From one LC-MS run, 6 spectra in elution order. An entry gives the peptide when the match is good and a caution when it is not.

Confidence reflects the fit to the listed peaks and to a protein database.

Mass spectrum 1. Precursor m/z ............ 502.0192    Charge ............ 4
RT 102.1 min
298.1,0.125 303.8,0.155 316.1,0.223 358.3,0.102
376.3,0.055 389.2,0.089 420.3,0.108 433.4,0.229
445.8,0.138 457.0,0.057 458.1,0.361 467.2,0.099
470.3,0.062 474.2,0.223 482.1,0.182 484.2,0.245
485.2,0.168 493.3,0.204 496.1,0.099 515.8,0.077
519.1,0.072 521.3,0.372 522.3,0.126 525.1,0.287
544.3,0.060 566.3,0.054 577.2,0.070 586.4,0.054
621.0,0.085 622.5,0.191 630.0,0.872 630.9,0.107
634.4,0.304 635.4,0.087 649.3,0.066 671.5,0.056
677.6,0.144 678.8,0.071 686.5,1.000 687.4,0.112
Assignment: [+229.1629]-QYIISEELISEGK[+229.1629], carrying a calcium ion in place of two protons (+37.947 Da) at an undetermined site
Est. probability: 0.90
Peaks accounted for:
- b1, 358.3
- y1, 376.3
- y2, 433.4
- a2, 493.3
- b2, 521.3
- b2 isotope, 522.3
- y3-H2O, 544.3
- y8++, 586.4
- b8++, 622.5
- y9++, 630.0
- b3, 634.4
- b3 isotope, 635.4
- y4, 649.3
- y10++, 686.5

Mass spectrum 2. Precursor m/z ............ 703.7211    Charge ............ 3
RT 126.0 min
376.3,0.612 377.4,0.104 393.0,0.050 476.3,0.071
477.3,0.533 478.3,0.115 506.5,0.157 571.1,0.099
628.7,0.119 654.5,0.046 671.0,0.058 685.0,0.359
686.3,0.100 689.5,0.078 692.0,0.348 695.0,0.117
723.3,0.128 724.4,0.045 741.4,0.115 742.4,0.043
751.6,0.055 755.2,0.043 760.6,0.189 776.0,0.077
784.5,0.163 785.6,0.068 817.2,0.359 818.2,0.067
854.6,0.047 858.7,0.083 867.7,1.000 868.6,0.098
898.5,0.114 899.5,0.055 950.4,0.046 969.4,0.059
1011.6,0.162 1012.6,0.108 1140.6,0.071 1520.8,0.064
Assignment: [+229.1629]-VVNEINIEDLC[+47.9847]LTK[+229.1629]
Est. probability: 0.90
Theoretical neutral mass: 2108.1441 Da | Mass error: -1.2 ppm | Explained intensity: 76%
Peaks accounted for:
- y1, 376.3
- y1 isotope, 377.4
- y2, 477.3
- y2 isotope, 478.3
- b7++, 506.5
- b8++, 571.1
- b9++, 628.7
- b10++, 685.0
- y4, 741.4
- y4 isotope, 742.4
- b11++, 760.6
- b5, 784.5
- b5 isotope, 785.6
- b12++, 817.2
- y5, 854.6
- b13-H2O++, 858.7
- b13++, 867.7
- b6, 898.5
- b6 isotope, 899.5
- y6, 969.4
- b7, 1011.6
- b7 isotope, 1012.6
- b8, 1140.6

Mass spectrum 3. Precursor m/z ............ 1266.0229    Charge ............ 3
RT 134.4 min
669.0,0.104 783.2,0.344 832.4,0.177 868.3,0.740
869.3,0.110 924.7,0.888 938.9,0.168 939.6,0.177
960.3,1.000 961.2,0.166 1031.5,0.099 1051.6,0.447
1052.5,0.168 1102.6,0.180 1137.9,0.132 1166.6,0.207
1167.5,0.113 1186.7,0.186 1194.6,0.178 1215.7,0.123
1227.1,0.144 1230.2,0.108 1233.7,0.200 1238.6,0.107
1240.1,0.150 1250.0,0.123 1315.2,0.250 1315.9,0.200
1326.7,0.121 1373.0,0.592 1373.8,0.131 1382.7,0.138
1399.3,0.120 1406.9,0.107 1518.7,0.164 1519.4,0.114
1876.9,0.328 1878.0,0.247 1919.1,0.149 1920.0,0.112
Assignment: [+229.1629]-K[+229.1629]GPAPELQGVEVALAPEELELDPMAM[+15.9949]TQK[+229.1629] picked at isotope +1
Est. probability: 0.50
Runners-up: [+229.1629]-K[+229.1629]GPAPELQGVEVALAPEELELDPM[+15.9949]AMTQK[+229.1629] picked at isotope +1 - 0.40
The site of the modification is ambiguous.
Peaks accounted for for the leading candidate:
- b9++, 669.0
- b11++, 783.2
- b12++, 832.4
- b13++, 868.3
- b14++, 924.7
- y14++, 938.9
- b15++, 960.3
- y16++, 1031.5
- y7, 1051.6
- y7 isotope, 1052.5
- b18++, 1137.9
- y8, 1166.6
- y8 isotope, 1167.5
- b19++, 1194.6
- y20++, 1230.2
- b21++, 1315.2
- b22++, 1373.0
- y26-H2O++, 1518.7
- y14, 1876.9
- y14 isotope, 1878.0
- b15, 1919.1
- b15 isotope, 1920.0

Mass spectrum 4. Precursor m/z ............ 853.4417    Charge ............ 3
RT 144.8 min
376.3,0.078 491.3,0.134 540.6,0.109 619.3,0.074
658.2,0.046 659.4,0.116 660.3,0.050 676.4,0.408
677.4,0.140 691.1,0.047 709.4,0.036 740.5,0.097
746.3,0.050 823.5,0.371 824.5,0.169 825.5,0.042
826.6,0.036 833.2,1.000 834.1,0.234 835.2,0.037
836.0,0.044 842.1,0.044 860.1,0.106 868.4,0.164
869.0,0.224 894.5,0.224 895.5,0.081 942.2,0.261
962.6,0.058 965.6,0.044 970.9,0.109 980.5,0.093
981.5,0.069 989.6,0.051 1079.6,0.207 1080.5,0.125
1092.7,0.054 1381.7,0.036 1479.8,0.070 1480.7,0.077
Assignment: [+229.1629]-MNLASSFVN[-17.0265]GFVNAAFGQDK[+229.1629]
Est. probability: 0.55
Runners-up: [+229.1629]-MNLASSFVNGFVN[-17.0265]AAFGQDK[+229.1629] - 0.15; anything else - 0.30
The site of the modification is ambiguous.
Peaks accounted for for the leading candidate:
- y1, 376.3
- y2, 491.3
- y8++ or b8++, 540.6
- y3, 619.3
- b4, 659.4
- b4 isotope, 660.3
- y4, 676.4
- y4 isotope, 677.4
- b11++, 691.1
- y12++ or b12++, 740.5
- b5, 746.3
- y5, 823.5
- y5 isotope, 824.5
- b14++, 833.2
- b15++, 868.4
- y6, 894.5
- y6 isotope, 895.5
- b16++, 942.2
- b7-H2O, 962.6
- y7, 965.6
- b17++, 970.9
- b7, 980.5
- b7 isotope, 981.5
- y8 or b8, 1079.6

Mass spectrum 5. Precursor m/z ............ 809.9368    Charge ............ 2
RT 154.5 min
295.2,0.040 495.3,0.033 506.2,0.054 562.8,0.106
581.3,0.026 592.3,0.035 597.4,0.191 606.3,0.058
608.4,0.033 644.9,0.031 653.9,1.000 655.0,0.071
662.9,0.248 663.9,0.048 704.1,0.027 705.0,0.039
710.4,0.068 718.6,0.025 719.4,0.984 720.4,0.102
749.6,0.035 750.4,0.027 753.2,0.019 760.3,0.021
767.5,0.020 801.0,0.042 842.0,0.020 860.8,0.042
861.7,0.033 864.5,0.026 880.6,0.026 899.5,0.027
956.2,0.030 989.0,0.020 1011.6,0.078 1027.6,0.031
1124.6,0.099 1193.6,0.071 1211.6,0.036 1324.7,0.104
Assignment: [+229.1629]-NTFQSGFLSILY
Est. probability: 0.90
Theoretical neutral mass: 1617.8605 Da | Mass error: -0.9 ppm | Explained intensity: 19%
Peaks accounted for:
- y2, 295.2
- y4, 495.3
- b3, 592.3
- y5, 608.4
- b4, 720.4
- precursor-H2O++, 801.0
- b6, 864.5
- y8, 899.5
- b7, 1011.6
- y9, 1027.6
- b8, 1124.6
- b9-H2O, 1193.6
- b9, 1211.6
- b10, 1324.7

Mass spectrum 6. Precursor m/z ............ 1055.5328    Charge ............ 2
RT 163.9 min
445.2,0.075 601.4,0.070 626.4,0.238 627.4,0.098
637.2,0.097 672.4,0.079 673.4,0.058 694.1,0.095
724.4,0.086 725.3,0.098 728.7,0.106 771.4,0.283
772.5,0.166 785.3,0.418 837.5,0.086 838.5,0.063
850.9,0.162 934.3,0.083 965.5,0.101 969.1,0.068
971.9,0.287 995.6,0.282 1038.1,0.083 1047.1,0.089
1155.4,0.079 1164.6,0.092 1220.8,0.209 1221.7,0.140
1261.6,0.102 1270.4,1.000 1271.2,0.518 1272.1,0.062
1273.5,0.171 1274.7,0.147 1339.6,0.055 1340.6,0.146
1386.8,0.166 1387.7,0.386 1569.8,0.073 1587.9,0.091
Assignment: [+229.1629]-ELEAVC[+57.0215]QDVLSLLDNY
Est. probability: 0.90
Theoretical neutral mass: 2109.0503 Da | Mass error: +0.4 ppm | Explained intensity: 22%
Peaks accounted for:
- b3, 601.4
- y5, 637.2
- b4, 672.4
- y6, 724.4
- b5, 771.4
- b5 isotope, 772.5
- y7, 837.5
- b9, 1273.5
- b9 isotope, 1274.7
- y11, 1339.6
- b10, 1386.8
- b12-NH3, 1569.8

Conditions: Sample organism: Homo sapiens. Conditions of this sample: fraction: 2. Proteins were cut into peptides with trypsin. Spectra were recorded on Orbitrap Fusion Lumos using CID fragmentation. Expect fragment mass errors of up to 0.5 m/z.